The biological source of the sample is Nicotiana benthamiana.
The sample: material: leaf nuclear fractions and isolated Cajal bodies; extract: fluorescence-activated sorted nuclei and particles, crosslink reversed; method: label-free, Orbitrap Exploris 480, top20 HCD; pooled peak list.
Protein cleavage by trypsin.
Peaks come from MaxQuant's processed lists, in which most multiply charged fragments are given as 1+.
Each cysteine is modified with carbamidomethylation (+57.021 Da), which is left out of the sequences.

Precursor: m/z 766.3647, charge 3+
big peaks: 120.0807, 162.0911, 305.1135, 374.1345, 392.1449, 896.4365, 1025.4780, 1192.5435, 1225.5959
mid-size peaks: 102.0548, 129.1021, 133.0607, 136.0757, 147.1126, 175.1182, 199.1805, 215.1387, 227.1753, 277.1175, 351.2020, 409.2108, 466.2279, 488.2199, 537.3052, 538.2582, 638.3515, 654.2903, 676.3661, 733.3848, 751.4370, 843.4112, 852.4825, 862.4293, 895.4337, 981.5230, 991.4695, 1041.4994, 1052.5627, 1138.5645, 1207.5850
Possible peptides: {"LLNHFSMYGEIEEGPLGFDK picked at isotope +1": 0.40}
What each peak is:
102.0548  E immonium
120.0807  F immonium
129.1021  y1-H2O
136.0757  Y immonium
147.1126  y1
199.1805  a2
227.1753  b2
409.2108  y3
466.2279  y4
676.3661  y6
733.3848  y7
843.4112  b7
862.4293  y8
991.4695  y9
1192.5435  b10